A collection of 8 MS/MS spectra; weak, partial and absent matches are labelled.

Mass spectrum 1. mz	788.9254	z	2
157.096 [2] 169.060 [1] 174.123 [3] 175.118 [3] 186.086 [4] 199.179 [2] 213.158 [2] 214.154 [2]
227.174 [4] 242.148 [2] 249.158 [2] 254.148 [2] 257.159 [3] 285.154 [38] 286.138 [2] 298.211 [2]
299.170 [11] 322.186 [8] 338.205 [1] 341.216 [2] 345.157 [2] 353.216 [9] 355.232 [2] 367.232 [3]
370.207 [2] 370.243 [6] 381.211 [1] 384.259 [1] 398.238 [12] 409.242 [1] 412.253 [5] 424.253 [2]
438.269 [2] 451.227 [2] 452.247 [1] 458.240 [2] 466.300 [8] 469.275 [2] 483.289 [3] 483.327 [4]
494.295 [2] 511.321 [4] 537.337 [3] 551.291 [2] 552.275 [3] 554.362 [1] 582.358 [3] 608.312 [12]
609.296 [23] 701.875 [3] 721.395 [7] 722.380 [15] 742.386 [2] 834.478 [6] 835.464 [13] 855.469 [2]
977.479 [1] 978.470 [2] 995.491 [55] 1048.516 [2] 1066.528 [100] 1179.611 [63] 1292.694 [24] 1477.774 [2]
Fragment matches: b2 at 157.10 | y1 at 175.12 | GQ internal at 186.09 | LL-CO internal at 199.18 | QL-CO internal at 214.15 | LL internal at 227.17 | QL internal at 242.15 | a3 at 257.16 | b3 at 285.15 | LLA internal at 298.21 | GQL internal at 299.17 | y2 at 322.19 | LAC[Carbamidomethyl] internal at 345.16 | QLL internal at 355.23 | a4 at 370.24 | b4-NH3 at 381.21 | b4 at 398.24 | GQLL internal at 412.25 | y3 at 451.23 | LLAC[Carbamidomethyl] internal at 458.24 | a5 at 483.33 | b5-NH3 at 494.30 | b5 at 511.32 | y4 at 552.28 | a6 at 554.36 | b6 at 582.36 | y5 at 609.30 | y12-H2O^2 at 701.88 | y6 at 722.38 | b7 at 742.39 | y7 at 835.46 | b8 at 855.47 | y8-H2O at 977.48 | y8-NH3 at 978.47 | y8 at 995.49 | y9-H2O at 1048.52 | y9 at 1066.53 | y10 at 1179.61 | y11 at 1292.69 | y13 at 1477.77
Proposed sequence: VGQLLAC[Carbamidomethyl]LIGTQ[Deamidated]FR (prob. 99%)

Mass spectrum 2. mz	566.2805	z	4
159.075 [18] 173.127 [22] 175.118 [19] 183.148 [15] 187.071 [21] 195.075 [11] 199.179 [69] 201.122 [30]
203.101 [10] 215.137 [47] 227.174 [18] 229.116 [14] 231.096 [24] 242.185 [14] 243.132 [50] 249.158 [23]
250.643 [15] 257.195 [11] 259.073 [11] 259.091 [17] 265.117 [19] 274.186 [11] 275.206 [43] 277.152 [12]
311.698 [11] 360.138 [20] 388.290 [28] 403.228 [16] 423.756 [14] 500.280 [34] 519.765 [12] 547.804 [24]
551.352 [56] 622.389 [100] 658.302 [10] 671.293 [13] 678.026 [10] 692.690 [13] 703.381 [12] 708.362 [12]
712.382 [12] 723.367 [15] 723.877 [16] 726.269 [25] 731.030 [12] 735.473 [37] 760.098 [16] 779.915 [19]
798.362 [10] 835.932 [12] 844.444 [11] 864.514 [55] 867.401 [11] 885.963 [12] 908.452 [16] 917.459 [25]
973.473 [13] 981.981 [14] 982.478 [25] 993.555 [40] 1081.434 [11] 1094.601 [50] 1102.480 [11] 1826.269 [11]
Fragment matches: a2 at 159.08 | SL-CO internal at 173.13 | b2 at 187.07 | SL internal at 201.12 | TE-CO internal at 203.10 | LT internal at 215.14 | DL internal at 229.12 | TE internal at 231.10 | LK internal at 242.19 | LE internal at 243.13 | YL-CO internal at 249.16 | y2-H2O at 257.20 | EE internal at 259.09 | IE[Cation:Na] internal at 265.12 | y2 at 275.21 | YL internal at 277.15 | y5^2 at 311.70 | TEE internal at 360.14 | y3 at 388.29 | y7-H2O^2 at 423.76 | y17^4 at 519.77 | y9^2 at 547.80 | y4 at 551.35 | y5 at 622.39 | y17^3 at 692.69 | y12^2 at 723.37 | y18^3 at 731.03 | y6 at 735.47 | y13^2 at 779.92 | y7 at 864.51 | y15-H2O^2 at 908.45 | y15^2 at 917.46 | y16-NH3^2 at 973.47 | y16^2 at 981.98 | y16^2 13C at 982.48 | y8 at 993.56 | y9 at 1094.60
Proposed sequence: ADLEM[Oxidation]QIESLTEELAYLKK plus a sodium ion in place of a proton (+21.982 Da), site not determined (prob. 90%)

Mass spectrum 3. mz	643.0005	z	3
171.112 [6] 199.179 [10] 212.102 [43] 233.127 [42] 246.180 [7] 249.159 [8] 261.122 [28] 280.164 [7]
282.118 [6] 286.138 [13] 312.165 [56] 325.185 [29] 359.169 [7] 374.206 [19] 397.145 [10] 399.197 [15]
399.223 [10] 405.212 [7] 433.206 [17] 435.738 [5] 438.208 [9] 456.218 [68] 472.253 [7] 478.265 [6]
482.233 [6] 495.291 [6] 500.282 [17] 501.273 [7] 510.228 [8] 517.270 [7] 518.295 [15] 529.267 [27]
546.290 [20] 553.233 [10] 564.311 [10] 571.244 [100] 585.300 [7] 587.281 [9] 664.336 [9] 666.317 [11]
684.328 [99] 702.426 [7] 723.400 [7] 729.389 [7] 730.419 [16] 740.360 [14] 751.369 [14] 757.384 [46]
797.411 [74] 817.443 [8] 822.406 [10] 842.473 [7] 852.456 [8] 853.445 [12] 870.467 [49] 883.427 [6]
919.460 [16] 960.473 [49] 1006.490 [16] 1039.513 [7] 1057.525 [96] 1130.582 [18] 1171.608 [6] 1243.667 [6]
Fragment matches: b2 at 171.11 | PN internal at 212.10 | PY-CO internal at 233.13 | PY internal at 261.12 | GSH internal at 282.12 | GLD internal at 286.14 | y2 at 312.17 | PNL internal at 325.19 | FPN internal at 359.17 | LPY internal at 374.21 | DGSH internal at 397.15 | y3 at 399.20 | b4 at 399.22 | GLDF internal at 433.21 | y4-H2O at 438.21 | y4 at 456.22 | FPNL internal at 472.25 | a5 at 518.30 | y9^2 at 529.27 | b5 at 546.29 | y5-H2O at 553.23 | y5 at 571.24 | PNLPY internal at 585.30 | y6-H2O at 666.32 | y6 at 684.33 | a7 at 729.39 | b7-NH3 at 740.36 | b7 at 757.38 | y7 at 797.41 | y14^2 at 822.41 | a8 at 842.47 | b8-H2O at 852.46 | b8-NH3 at 853.45 | b8 at 870.47 | y8 at 960.47 | y9-H2O at 1039.51 | y9 at 1057.53 | b10 at 1130.58 | b11 at 1243.67
Proposed sequence: LGLDFPNLPYLIDGSHK[Formyl] (prob. 90%)

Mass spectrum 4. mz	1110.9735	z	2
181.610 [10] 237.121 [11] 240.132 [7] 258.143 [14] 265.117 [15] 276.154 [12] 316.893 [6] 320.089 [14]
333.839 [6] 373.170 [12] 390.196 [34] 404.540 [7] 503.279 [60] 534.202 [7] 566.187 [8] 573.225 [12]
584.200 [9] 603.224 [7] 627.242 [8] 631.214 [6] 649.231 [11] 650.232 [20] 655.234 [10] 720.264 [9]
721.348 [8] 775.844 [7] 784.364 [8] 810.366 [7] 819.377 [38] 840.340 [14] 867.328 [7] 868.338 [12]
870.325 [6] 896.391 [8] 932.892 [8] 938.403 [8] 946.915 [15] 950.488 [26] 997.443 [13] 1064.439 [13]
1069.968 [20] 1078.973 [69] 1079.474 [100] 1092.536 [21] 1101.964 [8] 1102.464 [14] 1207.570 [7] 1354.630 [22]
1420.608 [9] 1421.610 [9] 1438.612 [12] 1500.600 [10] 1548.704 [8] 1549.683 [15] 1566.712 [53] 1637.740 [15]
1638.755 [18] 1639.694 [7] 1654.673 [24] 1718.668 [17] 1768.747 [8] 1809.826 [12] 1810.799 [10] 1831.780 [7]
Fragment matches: a2 at 237.12 | y2-H2O at 258.14 | b2 at 265.12 | y2 at 276.15 | M[Oxidation]GD internal at 320.09 | y3-NH3 at 373.17 | y3 at 390.20 | y4 at 503.28 | b5-H2O at 566.19 | b5 at 584.20 | a6 at 627.24 | b6 at 655.23 | y5 at 721.35 | y13-H2O^2 at 810.37 | y13^2 at 819.38 | y15-H2O^2 at 896.39 | p-CH4SO^2 at 1078.97 | p-CH4SO^2 13C at 1079.47 | y8 at 1092.54 | p-H2O^2 at 1101.96 | p-NH3^2 at 1102.46 | y9 at 1207.57 | y10 at 1354.63 | b13 at 1500.60 | y12-H2O at 1548.70 | y12-NH3 at 1549.68 | y12 at 1566.71 | y13 at 1637.74 | y13 13C at 1638.76 | b14-CH4SO at 1654.67 | b14 at 1718.67
Proposed sequence: YTM[Oxidation]GDAPDFDRSQW[Dioxidation]LNEK (prob. 90%)

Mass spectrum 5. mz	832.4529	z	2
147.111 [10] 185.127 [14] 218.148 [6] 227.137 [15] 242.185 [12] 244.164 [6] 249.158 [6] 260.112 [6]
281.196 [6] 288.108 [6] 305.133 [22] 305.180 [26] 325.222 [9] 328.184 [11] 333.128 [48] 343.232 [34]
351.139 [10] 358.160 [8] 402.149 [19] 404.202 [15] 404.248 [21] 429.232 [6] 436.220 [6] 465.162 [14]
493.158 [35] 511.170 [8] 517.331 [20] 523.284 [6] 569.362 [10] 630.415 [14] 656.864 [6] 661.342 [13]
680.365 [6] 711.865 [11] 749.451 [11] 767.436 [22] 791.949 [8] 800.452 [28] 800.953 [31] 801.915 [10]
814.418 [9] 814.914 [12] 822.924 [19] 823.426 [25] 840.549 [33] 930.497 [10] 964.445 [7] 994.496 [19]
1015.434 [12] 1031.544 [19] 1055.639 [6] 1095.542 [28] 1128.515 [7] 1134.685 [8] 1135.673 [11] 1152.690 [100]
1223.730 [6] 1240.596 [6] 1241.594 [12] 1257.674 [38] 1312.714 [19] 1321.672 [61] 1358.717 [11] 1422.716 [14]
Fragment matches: y1 at 147.11 | y2 at 218.15 | b2 at 242.19 | b3-H2O at 325.22 | LTP[Oxidation] internal at 328.18 | b3 at 343.23 | TP[Oxidation]IT internal at 429.23 | y4 at 436.22 | b5 at 569.36 | y12^2 at 661.34 | y13^2 at 711.87 | y8-CH4SO at 767.44 | p-CH4SO^2 at 800.45 | p-CH4SO^2 13C at 800.95 | y9-CH4SO at 930.50 | y9 at 994.50 | y10-CH4SO at 1031.54 | y10 at 1095.54 | y12-CH4SO at 1257.67 | y12 at 1321.67 | y13-CH4SO at 1358.72 | y13 at 1422.72
Proposed sequence: KLTP[Oxidation]ITYPQGLAM[Oxidation]AK (prob. 70%)

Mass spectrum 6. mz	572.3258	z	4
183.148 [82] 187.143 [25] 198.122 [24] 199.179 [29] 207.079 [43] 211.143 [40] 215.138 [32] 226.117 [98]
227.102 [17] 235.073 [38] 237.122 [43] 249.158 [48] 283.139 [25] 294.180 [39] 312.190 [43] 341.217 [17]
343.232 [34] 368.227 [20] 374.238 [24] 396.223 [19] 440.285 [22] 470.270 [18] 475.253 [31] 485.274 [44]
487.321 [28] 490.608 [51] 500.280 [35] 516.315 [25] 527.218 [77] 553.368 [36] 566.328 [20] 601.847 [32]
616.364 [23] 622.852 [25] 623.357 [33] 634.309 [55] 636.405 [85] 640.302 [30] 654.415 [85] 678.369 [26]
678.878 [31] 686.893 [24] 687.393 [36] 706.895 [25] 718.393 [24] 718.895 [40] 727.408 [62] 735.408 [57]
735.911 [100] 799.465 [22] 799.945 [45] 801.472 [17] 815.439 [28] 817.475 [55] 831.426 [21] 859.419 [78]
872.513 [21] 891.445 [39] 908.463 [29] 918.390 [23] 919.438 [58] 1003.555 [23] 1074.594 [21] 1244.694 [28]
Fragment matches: PQG internal at 283.14 | LTP-H2O internal at 294.18 | LTP internal at 312.19 | IGAV internal at 341.22 | b3 at 343.23 | y4 at 374.24 | PQGL internal at 396.22 | b4 at 440.29 | PITY internal at 475.25 | y5 at 487.32 | y14^3 at 490.61 | b5 at 553.37 | y6 at 616.36 | y12^2 at 622.85 | y12^2 13C at 623.36 | b6-H2O at 636.41 | b6 at 654.42 | y13-NH3^2 at 678.37 | y14^2 at 735.41 | y14^2 13C at 735.91 | b7-H2O at 799.47 | y7 at 801.47 | b7 at 817.48 | y8 at 872.51 | y9 at 1003.56 | y10 at 1074.59 | y12 at 1244.69
Proposed sequence: KLTPITYPQGLAMAK[Carbamidomethyl]EIGAVK (prob. 90%)

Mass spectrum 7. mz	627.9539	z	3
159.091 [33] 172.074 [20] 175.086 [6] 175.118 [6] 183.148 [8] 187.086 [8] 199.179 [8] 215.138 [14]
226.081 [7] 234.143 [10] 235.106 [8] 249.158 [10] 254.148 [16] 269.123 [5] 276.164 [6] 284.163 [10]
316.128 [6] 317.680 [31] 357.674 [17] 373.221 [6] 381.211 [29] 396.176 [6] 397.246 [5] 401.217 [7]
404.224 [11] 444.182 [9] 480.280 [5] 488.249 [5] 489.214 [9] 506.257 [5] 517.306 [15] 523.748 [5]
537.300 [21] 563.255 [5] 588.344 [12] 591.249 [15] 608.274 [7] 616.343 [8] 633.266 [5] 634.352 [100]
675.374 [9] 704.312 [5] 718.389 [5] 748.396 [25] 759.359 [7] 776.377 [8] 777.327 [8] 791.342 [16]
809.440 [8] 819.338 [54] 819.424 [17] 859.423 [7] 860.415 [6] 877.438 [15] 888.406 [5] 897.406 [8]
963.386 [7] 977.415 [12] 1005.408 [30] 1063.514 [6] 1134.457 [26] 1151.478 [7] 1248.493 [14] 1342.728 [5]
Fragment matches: no ion series assigned
Proposed sequence: unassigned

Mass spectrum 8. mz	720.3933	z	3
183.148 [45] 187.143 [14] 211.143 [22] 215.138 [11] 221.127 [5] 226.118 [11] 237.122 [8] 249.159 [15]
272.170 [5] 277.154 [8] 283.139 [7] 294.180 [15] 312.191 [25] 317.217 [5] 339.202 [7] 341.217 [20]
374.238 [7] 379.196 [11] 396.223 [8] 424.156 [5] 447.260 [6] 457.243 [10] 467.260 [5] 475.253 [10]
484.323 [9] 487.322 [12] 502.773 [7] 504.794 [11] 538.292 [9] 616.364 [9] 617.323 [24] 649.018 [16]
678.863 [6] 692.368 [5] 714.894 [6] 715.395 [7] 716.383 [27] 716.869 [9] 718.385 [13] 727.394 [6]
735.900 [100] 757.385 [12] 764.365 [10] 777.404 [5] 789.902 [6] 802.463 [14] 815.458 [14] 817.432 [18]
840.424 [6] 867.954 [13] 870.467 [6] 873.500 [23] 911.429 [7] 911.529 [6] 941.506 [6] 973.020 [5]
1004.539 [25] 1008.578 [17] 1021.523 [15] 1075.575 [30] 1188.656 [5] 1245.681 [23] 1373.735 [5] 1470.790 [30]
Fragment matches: PI-CO internal at 183.15 | a2 at 187.14 | PI internal at 211.14 | b2 at 215.14 | PQ internal at 226.12 | PQG internal at 283.14 | b3-H2O at 294.18 | b3 at 312.19 | y3 at 317.22 | IGAV internal at 341.22 | y4 at 374.24 | PQGL internal at 396.22 | PQGLA internal at 467.26 | PITY internal at 475.25 | y5 at 487.32 | y9^2 at 502.77 | y10^2 at 538.29 | y6 at 616.36 | y18^3 at 649.02 | y13-NH3^2 at 678.86 | y14^2 at 735.90 | y7 at 802.46 | y15^2 at 817.43 | y16^2 at 867.95 | y8 at 873.50 | y18^2 at 973.02 | y9 at 1004.54 | y10 at 1075.58 | y11 at 1188.66 | y12 at 1245.68 | y13 at 1373.74 | y14 at 1470.79
Proposed sequence: LTPITYPQGLAMAK[Carboxymethyl]EIGAVK (prob. 75%)

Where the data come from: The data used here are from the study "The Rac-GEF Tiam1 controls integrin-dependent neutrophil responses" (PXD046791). Sample from Mus musculus. Experimental condition: material: neutrophils; treatment: fMLP; bait GST-Rac1-G15A; extract: GST-Rac1-G15A pull-down, high-pH reversed-phase fractions. Enzymatic digestion was performed using trypsin. Peptides were fragmented with HCD and the spectra were recorded on Orbitrap Fusion Lumos.